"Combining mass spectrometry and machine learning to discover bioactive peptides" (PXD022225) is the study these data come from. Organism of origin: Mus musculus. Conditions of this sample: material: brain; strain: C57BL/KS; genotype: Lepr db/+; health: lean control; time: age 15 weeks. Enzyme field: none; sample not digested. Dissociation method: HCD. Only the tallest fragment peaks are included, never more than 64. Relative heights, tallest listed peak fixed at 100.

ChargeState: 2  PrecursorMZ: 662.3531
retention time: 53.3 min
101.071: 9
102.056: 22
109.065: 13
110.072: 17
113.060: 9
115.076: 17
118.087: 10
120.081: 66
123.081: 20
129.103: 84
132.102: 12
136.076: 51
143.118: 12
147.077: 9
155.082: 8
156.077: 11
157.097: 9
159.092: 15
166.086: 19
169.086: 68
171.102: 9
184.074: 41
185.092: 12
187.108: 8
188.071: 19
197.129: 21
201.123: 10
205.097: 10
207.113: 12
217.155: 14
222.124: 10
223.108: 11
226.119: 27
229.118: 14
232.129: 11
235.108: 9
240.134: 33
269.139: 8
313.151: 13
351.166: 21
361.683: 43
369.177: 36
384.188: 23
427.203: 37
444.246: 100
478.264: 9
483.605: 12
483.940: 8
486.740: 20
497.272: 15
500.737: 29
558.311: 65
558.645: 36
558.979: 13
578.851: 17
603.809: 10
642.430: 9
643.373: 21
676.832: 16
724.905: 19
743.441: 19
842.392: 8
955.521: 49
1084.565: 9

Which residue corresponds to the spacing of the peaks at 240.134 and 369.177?
The distance between the peaks is 129.043, which fits the residue mass of glutamate (E), 129.043.

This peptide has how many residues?
Length: 11 residues.

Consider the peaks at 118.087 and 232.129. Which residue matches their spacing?
The gap equals 114.042 and corresponds to asparagine (N), which has a residue mass of 114.043.

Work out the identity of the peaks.
immonium Q = 101.071 | immonium E = 102.056 | y1 = 118.087 | b2-H2O = 222.124 | b2-NH3 = 223.108 | y2 = 232.129 | b2 = 240.134 | b3-H2O = 351.166 | b3 = 369.177 | y8++ = 478.264 | b10++ = 603.809 | y6 = 743.441 | y8 = 955.521 | y9 = 1084.565

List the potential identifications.
#1 (-17.03)-QKEPDLRLENV, probability 0.99

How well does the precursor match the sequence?
m/z calculated: 662.3488. Resulting error: +6.5 ppm.